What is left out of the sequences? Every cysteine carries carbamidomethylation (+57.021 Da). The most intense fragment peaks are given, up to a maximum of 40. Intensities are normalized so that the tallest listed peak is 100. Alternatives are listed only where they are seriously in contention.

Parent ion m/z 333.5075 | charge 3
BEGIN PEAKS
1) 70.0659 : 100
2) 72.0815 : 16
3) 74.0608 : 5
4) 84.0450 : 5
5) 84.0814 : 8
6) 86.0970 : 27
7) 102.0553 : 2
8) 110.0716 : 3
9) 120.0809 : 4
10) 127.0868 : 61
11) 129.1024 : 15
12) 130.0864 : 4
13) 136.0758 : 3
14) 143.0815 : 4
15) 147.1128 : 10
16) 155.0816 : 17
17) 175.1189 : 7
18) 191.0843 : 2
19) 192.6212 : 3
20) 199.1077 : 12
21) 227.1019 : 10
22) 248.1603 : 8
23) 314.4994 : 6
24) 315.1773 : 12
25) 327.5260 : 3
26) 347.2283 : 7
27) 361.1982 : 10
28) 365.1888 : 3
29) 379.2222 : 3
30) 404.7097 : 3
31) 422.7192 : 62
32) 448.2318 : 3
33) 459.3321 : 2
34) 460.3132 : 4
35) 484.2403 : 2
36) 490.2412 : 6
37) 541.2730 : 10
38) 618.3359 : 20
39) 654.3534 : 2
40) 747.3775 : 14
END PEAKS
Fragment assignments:
- y1 +R, 175.1189
- y2 +W, 361.1982
- y3 +E, 490.2412
- y4 +K, 618.3359
- y5 +E, 747.3775
- y6 2+ +P, 422.7192
- y7 3+ +P, 314.4994
- b2 +GP, 155.0816
- y5-H2O 2+, 365.1888
- a2, 127.0868
- PE-CO internal, 199.1077
- PE internal, 227.1019
- PEKE internal, 484.2403
- imm(P), 70.0659
- imm(E-H2O), 84.0450
- imm(K-NH3), 84.0814
- imm(E), 102.0553
Likeliest peptide: GPPEKEWR
Conf.: 0.99
Modified residues: none | Monoisotopic mass: 997.4981 Da | Mass error: +2.5 ppm | Matched intensity: 69% | Protein: Eukaryotic translation initiation factor 3 subunit A (EIF3A, Q14152) | Residues: 912-919 | Neutral mass: 997.501 Da | Order not fixed by the main ion series: none

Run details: Material from Homo sapiens was analysed. Experimental condition: material: glioblastoma cell line cells. Fragmentation: HCD.